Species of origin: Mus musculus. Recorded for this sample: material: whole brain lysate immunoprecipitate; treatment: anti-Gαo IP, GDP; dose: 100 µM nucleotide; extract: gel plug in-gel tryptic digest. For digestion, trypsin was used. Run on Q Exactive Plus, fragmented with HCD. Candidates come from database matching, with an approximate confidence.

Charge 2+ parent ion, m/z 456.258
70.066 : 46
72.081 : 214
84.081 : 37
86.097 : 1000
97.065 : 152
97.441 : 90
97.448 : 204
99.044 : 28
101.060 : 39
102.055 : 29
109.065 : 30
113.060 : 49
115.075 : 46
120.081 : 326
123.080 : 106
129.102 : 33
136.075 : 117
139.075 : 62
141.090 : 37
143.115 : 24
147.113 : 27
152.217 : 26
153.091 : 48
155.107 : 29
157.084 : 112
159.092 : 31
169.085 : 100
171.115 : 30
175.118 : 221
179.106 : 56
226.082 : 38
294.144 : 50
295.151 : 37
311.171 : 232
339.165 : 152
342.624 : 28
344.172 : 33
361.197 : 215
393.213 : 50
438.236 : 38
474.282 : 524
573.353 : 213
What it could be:
1. (-17.03)-QNIVLWR, confident, 99%
Elemental formula: C43H66N12O10
Monoisotopic mass: 910.5025 Da
Intensity explained: 59%
Bond coverage: 5 of 6
Protein match: Vacuole membrane protein 1 (Vmp1, Q99KU0)
Species: Mus musculus
Ion assignments:
mz,ion
72.08,imm V
86.10,imm L/I
159.09,imm W
175.12,y1
226.08,b2
311.17,a3
339.17,b3
344.17,y2-NH3
361.20,y2
438.24,b4
474.28,y3
573.35,y4